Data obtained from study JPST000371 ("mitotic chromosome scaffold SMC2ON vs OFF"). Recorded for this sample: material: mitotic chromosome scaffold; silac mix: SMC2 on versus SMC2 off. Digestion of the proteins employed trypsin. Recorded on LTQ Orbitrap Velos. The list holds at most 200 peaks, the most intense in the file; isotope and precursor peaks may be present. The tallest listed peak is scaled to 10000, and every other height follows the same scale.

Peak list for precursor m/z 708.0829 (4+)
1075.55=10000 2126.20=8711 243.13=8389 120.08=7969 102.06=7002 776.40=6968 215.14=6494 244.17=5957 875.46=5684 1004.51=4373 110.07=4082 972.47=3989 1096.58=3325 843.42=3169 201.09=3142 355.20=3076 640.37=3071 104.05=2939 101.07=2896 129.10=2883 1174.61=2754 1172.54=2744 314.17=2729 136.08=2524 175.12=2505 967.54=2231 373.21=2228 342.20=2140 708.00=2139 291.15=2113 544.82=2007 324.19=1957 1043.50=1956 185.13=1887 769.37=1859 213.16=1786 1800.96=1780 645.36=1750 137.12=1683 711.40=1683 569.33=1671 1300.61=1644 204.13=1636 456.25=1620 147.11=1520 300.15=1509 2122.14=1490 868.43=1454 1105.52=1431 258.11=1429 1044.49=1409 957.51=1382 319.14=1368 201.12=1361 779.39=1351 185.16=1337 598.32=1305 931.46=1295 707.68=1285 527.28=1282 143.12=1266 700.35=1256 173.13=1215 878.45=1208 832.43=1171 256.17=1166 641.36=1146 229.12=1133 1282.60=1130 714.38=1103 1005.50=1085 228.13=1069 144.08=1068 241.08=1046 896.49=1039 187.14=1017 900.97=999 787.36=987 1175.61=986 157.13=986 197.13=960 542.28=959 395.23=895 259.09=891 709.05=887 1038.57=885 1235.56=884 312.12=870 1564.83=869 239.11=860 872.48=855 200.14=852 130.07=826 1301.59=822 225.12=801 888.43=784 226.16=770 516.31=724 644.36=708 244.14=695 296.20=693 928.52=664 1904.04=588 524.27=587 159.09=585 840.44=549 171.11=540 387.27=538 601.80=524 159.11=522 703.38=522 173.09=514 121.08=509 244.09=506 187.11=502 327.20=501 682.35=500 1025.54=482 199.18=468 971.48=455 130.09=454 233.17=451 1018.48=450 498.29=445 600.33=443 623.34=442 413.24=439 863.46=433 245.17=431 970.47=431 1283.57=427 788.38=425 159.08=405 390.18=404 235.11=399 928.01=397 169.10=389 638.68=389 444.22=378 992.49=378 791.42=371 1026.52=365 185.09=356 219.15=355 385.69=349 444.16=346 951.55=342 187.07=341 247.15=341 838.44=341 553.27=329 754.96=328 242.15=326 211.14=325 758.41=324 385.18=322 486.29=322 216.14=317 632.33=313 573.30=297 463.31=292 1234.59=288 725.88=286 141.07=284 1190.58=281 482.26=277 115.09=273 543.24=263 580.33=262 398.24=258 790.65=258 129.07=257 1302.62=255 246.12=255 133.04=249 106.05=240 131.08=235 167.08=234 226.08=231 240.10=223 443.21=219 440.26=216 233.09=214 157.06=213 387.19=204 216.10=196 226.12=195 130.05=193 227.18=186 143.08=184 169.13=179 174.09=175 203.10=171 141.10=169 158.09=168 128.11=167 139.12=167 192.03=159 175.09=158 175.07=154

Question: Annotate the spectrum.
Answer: 147.11 y1 +K, 244.17 y2 +P, 373.21 y3 +E, 187.11 y3^2, 486.29 y4 +I, 600.33 y5 +N, 714.38 y6 +N, 843.42 y7 +E, 972.47 y8 +E, 1043.50 y9 +A, 1172.54 y10 +E, 1300.61 y11 +Q, 700.35 y12^2 +V, 243.13 b2 +LE, 314.17 b3 +A, 498.29 b5 +LA, 569.33 b6 +A, 640.37 b7 +A, 711.40 b8 +A, 840.44 b9 +E, 129.10 y1-H2O, 130.09 y1-NH3, 226.16 y2-H2O, 355.20 y3-H2O, 1282.60 y11-H2O, 1283.57 y11-NH3, 225.12 b2-H2O, 215.14 a2, 256.17 internal ALA, 327.20 internal ALAA, 101.07 immonium Q, 102.06 immonium E, 104.05 immonium M, 216.14 a2 isotope, 244.14 b2 isotope, 245.17 y2 isotope

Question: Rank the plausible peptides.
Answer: LEALAAAAEEMENSVQEAEENNIEPK
Reliability: very high

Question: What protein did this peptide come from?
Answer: Nucleolar protein 56 (NOP56, A0A8V0XR62), residues 454 to 479.

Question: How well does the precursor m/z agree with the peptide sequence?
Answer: The calculated m/z is 708.0828, so the error is +0.1 ppm.

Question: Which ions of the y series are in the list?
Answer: y1, y2, y3, y4, y5, y6, y7, y8, y9, y10, y11 and y12.

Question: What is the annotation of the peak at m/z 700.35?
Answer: The ion y12^2 gives the peak at m/z 700.35; it corresponds to the last 12 residues (VQEAEENNIEPK), charge 2+.